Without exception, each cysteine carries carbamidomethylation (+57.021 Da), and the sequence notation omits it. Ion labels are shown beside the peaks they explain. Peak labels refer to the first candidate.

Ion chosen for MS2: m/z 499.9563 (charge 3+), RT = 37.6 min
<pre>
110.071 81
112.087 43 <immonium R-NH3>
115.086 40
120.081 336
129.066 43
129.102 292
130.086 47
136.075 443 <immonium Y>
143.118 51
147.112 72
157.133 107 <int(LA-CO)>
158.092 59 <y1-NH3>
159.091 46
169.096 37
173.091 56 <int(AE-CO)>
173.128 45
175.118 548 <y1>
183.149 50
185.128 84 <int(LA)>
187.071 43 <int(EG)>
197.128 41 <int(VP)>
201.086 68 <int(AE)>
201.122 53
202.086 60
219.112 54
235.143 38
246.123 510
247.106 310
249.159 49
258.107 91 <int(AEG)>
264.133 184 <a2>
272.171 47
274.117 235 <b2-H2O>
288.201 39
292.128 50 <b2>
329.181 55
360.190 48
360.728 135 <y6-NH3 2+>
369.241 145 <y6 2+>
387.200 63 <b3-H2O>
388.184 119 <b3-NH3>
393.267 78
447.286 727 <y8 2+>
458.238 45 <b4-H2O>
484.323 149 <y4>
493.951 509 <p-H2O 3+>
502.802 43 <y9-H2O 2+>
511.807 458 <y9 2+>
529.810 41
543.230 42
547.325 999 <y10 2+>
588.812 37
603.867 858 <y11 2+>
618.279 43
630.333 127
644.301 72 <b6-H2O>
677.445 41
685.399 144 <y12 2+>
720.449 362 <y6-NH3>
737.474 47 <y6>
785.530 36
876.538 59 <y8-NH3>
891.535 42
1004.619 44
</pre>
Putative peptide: QYLAEGVPRPLVR 0.99
Chemical formula: C68H112N20O18; Precursor mass error: +0.5 ppm; Explained intensity: 70%; Bond coverage: 8 of 12; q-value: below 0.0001; Precursor neutral mass: 1496.847 Da

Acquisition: The sample was taken from Phaeodactylum tricornutum. Experimental condition: material: cells. The sample was digested using trypsin. Spectra were acquired on Q Exactive Plus.